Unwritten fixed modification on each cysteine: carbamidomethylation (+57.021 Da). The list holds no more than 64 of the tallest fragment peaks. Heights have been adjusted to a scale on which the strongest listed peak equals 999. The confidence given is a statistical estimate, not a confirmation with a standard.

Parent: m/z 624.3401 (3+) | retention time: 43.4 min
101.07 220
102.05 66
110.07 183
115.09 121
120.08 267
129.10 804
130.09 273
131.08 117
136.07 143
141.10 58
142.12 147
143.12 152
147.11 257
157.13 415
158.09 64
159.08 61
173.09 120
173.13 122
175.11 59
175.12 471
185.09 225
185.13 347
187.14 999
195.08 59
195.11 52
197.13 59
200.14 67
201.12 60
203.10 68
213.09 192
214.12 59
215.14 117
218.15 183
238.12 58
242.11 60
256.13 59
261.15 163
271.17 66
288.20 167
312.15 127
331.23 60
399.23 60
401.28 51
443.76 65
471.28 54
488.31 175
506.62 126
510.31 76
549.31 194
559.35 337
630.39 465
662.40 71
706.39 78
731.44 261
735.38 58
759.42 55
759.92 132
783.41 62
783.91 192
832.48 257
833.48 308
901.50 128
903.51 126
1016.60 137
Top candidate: TGTVTPDVAKAVNDIKGGK, very likely, 90%
Modifications: none
Chemical formula: C80H139N23O28
Error: -9.4 ppm
Intensity explained: 18%
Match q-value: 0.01
Organism: Streptomyces coelicolor
Neutral mass: 1869.998 Da
Order taken from the database: T1-G2, T3-T5, P6-K10, A11-K16
Annotation: 129.10 -> y1-H2O; 130.09 -> y1-NH3; 131.08 -> y3 2+; 147.11 -> y1; 159.08 -> b2; 242.11 -> b3-H2O; 261.15 -> y3; 706.39 -> y14 2+; 901.50 -> y9

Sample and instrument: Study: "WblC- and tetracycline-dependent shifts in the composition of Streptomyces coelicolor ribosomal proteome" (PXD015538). Species: Streptomyces coelicolor A3(2). Conditions of this sample: strain: A3(2); material: 70S ribosome fraction; genotype: wblC deletion mutant; treatment: tetracycline; dose: 0.25 µg/ml; time: 2 h. The protein sample was treated with trypsin for digestion. Instrument used: Q Exactive. Fragmentation used: HCD.